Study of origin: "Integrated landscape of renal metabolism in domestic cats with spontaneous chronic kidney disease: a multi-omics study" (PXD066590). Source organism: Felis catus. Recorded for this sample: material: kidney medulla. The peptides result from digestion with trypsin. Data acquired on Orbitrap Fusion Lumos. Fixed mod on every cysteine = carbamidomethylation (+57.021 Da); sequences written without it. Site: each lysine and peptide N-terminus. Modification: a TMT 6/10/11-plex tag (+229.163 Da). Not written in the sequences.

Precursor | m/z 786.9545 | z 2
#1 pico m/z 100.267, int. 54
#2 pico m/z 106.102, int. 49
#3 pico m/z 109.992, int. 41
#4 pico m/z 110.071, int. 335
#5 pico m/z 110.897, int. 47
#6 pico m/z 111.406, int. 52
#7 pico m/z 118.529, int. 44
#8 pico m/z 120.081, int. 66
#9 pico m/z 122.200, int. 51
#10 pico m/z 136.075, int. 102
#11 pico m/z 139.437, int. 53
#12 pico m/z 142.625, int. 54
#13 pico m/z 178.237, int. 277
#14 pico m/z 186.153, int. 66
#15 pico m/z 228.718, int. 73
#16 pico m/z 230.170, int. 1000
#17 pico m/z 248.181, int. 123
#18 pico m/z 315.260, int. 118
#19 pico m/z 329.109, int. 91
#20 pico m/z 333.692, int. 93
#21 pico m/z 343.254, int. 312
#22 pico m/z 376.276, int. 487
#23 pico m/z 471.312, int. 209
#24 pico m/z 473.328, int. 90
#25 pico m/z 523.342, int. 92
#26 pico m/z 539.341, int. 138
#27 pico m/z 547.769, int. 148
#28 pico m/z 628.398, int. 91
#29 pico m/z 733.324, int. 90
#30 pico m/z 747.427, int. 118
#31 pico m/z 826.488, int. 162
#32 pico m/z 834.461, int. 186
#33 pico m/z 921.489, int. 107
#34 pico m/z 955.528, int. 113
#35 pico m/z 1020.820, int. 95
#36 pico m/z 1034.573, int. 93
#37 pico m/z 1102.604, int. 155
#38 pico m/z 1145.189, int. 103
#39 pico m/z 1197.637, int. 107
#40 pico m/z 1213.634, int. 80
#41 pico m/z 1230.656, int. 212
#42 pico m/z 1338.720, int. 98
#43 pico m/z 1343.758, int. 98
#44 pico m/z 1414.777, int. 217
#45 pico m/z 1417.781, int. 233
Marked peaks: y1 (376.276), y2 (539.341), y5 (826.488), y6 (955.528), y7 (1102.604), y8 (1230.656), b1 (343.254), b2 (471.312), b4 (747.427), b5 (834.461), b6 (921.489), b7 (1034.573), b8 (1197.637), y8-NH3 (1213.634), a1 (315.260), immonium F (120.081), immonium Y (136.075), cleaved tag (230.170)
Plausible peptides:
#1 IQFESSLYK (very strong)
Formula: C68[13C]8H119N13[15N]2O20
Calculated monoisotopic mass: 1571.8965 Da
Precursor mass error: -1.3 ppm
Matched intensity: 57%
Bonds covered: 8 of 8
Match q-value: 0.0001
Protein's organism: Felis catus
Order taken from the database: none